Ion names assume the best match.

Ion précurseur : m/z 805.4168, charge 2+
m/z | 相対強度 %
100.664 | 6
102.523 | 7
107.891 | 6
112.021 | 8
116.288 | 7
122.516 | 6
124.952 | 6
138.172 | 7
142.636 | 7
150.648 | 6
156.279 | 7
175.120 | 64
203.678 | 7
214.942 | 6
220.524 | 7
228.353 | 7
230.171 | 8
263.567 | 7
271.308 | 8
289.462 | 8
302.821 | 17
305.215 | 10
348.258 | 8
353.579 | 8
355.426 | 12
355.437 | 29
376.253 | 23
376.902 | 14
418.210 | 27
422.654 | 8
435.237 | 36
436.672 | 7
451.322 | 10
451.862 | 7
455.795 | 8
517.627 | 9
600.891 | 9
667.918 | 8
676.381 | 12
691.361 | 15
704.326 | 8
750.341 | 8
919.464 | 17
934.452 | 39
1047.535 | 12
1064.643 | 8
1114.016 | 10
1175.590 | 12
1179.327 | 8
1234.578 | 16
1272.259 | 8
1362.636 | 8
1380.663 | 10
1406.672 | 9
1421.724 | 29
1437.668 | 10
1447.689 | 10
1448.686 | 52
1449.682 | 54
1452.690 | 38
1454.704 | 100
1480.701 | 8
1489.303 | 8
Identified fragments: y1 (175.120); y3 (435.237); y5 (676.381); y7 (919.464); y10 (1234.578); b1 (376.253); b4 (691.361); b6 (934.452); b7 (1047.535); b8 (1175.590); y3-NH3 (418.210); a1 (348.258); tag ion (305.215)
Best candidate: [+304.2071]-AGEEDQLQPYR, probability 99%
Mods: a TMTpro tag on the N-terminus
Bonds covered: 6 of 10
Protein match: Patatin-like phospholipase domain-containing protein 2 (Pnpla2, Q8BJ56)
Protein positions: 284-294
Observed mass: 1608.819 Da
Order not fixed by the main ion series: G2-E4, D5-Q6, P9-Y10

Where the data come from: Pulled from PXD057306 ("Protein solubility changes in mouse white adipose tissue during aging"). Species of origin: Mus musculus. The sample: run type: fraction series; material: white adipose tissue; fraction: basic pH reverse phase fraction 12. The peptides result from digestion with trypsin. The mass spectrometer used was Q Exactive HF, with HCD as the fragmentation method.